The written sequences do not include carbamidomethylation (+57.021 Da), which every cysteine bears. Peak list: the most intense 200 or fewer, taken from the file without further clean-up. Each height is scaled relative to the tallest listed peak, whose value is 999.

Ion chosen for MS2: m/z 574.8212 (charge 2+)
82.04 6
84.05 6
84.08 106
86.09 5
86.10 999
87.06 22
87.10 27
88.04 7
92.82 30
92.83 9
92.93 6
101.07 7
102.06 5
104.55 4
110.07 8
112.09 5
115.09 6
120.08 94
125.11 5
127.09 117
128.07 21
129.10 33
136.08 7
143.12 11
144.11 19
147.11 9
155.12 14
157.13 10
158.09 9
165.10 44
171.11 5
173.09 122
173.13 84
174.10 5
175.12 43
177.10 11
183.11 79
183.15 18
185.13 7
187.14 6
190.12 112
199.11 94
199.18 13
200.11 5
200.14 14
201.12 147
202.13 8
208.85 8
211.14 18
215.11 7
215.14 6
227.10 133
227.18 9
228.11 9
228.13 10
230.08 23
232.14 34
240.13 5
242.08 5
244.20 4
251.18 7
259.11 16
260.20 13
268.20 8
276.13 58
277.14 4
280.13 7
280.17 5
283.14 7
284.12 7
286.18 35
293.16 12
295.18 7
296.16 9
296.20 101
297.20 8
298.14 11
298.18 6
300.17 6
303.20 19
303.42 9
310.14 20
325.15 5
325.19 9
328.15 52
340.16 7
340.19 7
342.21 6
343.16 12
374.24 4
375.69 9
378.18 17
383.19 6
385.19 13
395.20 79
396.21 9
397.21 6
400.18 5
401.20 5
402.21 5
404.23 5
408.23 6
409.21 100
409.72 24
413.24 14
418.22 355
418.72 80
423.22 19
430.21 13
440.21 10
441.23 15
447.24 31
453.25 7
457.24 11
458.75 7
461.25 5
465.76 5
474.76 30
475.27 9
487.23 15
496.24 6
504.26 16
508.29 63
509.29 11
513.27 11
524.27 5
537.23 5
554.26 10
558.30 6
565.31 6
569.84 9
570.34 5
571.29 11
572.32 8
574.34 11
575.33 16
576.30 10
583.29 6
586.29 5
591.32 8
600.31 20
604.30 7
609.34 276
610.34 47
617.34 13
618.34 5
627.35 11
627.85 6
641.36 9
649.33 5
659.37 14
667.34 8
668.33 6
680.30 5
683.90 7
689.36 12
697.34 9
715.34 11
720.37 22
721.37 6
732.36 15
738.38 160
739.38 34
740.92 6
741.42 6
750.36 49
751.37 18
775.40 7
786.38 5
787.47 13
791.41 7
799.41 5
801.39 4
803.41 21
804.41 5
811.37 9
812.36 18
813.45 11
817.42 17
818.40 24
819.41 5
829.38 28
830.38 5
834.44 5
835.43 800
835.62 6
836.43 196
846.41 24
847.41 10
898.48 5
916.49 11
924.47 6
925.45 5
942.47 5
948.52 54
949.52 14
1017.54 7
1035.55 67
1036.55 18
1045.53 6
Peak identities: 175.12 is y1, 232.14 is y2, 395.20 is y3, 508.29 is y4, 609.34 is y5, 738.38 is y6, 835.43 is y7, 418.22 is y7²⁺, 948.52 is y8, 474.76 is y8²⁺, 1035.55 is y9, 201.12 is b2, 158.09 is y1-NH3, 215.11 is y2-NH3, 378.18 is y3-NH3, 591.32 is y5-H2O, 296.16 is y5-H2O²⁺, 720.37 is y6-H2O, 817.42 is y7-H2O, 818.40 is y7-NH3, 409.21 is y7-H2O²⁺, 465.76 is y8-H2O²⁺, 1017.54 is y9-H2O, 183.11 is b2-H2O, 296.20 is b3-H2O, 173.13 is a2, 183.15 is int(LP-CO), 187.14 is int(TI-CO), 199.11 is int(PE-CO), 211.14 is int(LP), 215.14 is int(TI), 227.10 is int(PE), 280.17 is int(SLP-H2O), 298.18 is int(SLP), 310.14 is int(PET-H2O), 328.15 is int(PET), 340.19 is int(LPE), 441.23 is int(LPET), 604.30 is int(PETIY), 84.05 is imm. E-H2O, 86.10 is imm. L/I, 102.06 is imm. E, 112.09 is imm. R-NH3, 136.08 is imm. Y, 87.10 is imm. L/I iso1, 200.11 is int(PE-CO) iso1, 202.13 is b2 iso1, 228.11 is int(PE) iso1, 297.20 is b3-H2O iso1, 396.21 is y3 iso1, 409.72 is y7-H2O²⁺ iso1, 418.72 is y7²⁺ iso1, 475.27 is y8²⁺ iso1, 509.29 is y4 iso1, 610.34 is y5 iso1, 721.37 is y6-H2O iso1, 739.38 is y6 iso1, 819.41 is y7-NH3 iso1, 836.43 is y7 iso1, 949.52 is y8 iso1, 1036.55 is y9 iso1
Match: LSLPETIYGR, probability 0.99
Modifications: none
Formula: C52H85N13O16
Precursor error: +3.6 ppm
Explained intensity: 69%
Bonds covered: 9 of 9
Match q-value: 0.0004
Protein's organism: Candidatus Nitrospira

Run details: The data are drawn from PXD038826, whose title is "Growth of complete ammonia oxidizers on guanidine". The sample originates from Candidatus Nitrospira inopinata. The sample was digested using trypsin. Fragment spectra were generated by HCD and measured on Q Exactive HF.